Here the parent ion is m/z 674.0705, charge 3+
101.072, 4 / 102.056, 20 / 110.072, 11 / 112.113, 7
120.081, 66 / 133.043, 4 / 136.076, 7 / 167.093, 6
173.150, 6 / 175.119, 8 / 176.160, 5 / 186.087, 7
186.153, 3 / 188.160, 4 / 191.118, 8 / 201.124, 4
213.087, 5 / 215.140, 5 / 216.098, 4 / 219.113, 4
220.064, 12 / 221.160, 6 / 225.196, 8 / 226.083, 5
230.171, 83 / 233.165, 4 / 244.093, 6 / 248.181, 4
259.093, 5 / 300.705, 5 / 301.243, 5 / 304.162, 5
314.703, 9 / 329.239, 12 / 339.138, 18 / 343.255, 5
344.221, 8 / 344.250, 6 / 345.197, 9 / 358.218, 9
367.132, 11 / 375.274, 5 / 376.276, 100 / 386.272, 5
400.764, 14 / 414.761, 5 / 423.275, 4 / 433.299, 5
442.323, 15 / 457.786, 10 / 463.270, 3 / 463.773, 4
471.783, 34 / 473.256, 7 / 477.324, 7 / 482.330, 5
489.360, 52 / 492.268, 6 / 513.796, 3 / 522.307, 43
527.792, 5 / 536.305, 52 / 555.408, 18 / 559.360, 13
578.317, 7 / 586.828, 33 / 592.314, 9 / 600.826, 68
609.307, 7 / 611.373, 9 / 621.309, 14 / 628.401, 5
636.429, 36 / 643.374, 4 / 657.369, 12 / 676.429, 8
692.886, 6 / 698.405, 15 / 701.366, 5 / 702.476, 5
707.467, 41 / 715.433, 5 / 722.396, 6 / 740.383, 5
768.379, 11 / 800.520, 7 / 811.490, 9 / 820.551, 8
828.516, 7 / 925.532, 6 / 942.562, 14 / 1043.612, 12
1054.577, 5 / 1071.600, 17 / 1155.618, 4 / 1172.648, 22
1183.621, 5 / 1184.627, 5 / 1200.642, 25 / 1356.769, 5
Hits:
* (tmt)-RIESLNEEIAFLK(tmt) - near certain
Modifications: a TMT 6/10/11-plex tag on the N-terminus and a TMT 6/10/11-plex tag on K13
Calculated mass: 2019.1770 Da
Error: +6.3 ppm
Neutral mass: 2019.190 Da
Residues the ladder does not order: I2-E3
Fragment assignments: 376.276 y1, 489.360 y2, 636.429 y3, 707.467 y4, 820.551 y5, 386.272 b1, 628.401 b3, 314.703 b3²⁺, 715.433 b4, 358.218 b4²⁺, 828.516 b5, 414.761 b5²⁺, 942.562 b6, 471.783 b6²⁺, 1071.600 b7, 536.305 b7²⁺, 1200.642 b8, 600.826 b8²⁺, 657.369 b9²⁺, 692.886 b10²⁺, 482.330 b2-NH3, 611.373 b3-NH3, 698.405 b4-NH3, 811.490 b5-NH3, 925.532 b6-NH3, 463.270 b6-NH3²⁺, 1054.577 b7-NH3, 527.792 b7-NH3²⁺, 1183.621 b8-NH3, 592.314 b8-NH3²⁺, 800.520 a5, 1043.612 a7, 1172.648 a8, 191.118 internal AF-CO, 201.124 internal SL, 216.098 internal NE-CO, 219.113 internal AF, 226.083 internal NE-H2O, 244.093 internal NE, 259.093 internal EE, 102.056 imm(E), 120.081 imm(F), 230.171 cleaved tag, 463.773 b6-NH3²⁺ iso1, 1184.627 b8-NH3 iso1

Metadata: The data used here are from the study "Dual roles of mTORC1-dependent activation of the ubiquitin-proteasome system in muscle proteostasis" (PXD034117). The sample comes from Mus musculus. The sample: material: skeletal muscle. Digestion: trypsin. The instrument in this experiment was Q Exactive HF.